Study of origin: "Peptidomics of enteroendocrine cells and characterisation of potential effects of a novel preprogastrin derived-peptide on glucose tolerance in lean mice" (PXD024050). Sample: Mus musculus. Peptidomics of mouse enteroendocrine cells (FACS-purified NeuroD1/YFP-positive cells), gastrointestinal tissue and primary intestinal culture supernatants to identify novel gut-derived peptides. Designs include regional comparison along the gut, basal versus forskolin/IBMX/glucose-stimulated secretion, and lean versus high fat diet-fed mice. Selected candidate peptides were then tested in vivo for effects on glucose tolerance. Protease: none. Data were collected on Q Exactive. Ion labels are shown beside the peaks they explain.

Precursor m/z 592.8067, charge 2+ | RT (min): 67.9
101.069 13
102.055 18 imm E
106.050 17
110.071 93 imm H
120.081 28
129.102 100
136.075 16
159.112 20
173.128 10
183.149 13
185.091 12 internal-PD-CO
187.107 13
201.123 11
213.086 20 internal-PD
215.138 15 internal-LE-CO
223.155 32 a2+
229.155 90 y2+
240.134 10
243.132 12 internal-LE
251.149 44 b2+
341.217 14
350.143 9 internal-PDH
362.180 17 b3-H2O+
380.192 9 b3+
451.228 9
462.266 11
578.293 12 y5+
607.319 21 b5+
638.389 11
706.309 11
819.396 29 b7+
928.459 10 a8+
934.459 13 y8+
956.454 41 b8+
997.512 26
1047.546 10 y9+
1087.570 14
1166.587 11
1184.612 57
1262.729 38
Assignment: HLEINPDHPI, 99%
PTMs: none | Molecular formula: C53H81N15O16 | Error: +0.2 ppm | Cleavages seen: 6 of 9 | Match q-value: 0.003 | Species: Mus musculus | Neutral mass: 1183.599 Da | Order not shown by the fragments: I4-N5, P6-D7, P9-I10